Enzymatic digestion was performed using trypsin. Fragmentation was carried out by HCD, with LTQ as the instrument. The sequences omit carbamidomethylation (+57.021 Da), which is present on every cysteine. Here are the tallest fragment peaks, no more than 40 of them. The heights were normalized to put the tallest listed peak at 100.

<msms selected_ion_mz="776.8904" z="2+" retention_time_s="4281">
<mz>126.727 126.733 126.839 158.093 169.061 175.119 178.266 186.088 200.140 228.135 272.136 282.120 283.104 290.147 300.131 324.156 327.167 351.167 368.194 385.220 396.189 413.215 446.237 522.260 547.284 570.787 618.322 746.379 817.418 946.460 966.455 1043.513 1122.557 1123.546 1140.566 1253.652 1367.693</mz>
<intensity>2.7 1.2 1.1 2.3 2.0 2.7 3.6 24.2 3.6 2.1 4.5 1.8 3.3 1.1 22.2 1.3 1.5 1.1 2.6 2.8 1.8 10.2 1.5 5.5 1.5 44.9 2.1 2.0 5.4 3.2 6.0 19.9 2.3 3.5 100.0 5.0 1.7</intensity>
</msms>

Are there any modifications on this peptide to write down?
The answer is no.

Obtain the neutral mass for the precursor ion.
1551.766 Da, from (m/z − 1.00728) × 2.

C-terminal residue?
That is arginine (R).

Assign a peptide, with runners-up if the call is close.
- NANLPPEAQATGVDR, 99%

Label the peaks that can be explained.
a2	158.09
b2-NH3	169.06
y1	175.12
b2	186.09
internal NL-CO	200.14
internal NL	228.14
a3	272.14
b3-H2O	282.12
b3-NH3	283.10
y2	290.15
b3	300.13
internal PPE	324.16
a4	385.22
b4-NH3	396.19
b4	413.22
y4	446.24
y10^2	522.26
y5	547.28
y11^2	570.79
y6	618.32
y7	746.38
y8	817.42
y9	946.46
y10	1043.51
y11-H2O	1122.56
y11-NH3	1123.55
y11	1140.57
y12	1253.65
y13	1367.69

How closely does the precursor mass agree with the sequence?
Error +1.4 ppm vs. calculated m/z 776.8893.

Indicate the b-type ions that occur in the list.
b2, b3 and b4.

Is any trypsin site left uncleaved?
No site was missed.

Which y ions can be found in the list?
y1, y2, y4, y5, y6, y7, y8, y9, y10, y11, y12 and y13.